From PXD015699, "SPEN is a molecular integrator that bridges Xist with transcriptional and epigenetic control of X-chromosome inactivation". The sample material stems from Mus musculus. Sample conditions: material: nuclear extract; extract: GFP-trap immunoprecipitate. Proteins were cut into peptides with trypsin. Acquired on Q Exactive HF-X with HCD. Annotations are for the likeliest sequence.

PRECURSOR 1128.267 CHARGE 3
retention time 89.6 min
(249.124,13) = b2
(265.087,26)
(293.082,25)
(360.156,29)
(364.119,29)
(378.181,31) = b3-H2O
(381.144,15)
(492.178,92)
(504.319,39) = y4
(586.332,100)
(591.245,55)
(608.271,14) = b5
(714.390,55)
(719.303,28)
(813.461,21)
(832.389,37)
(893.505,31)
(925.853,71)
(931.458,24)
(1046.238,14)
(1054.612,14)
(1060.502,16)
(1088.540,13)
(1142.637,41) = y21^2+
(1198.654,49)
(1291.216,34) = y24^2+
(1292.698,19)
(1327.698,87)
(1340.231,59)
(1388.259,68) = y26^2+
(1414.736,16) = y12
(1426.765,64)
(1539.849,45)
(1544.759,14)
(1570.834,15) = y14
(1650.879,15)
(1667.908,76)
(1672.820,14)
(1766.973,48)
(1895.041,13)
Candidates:
- FTFPDPPPLSPPVLGLHGVTFGYEGQKPLFK: 60%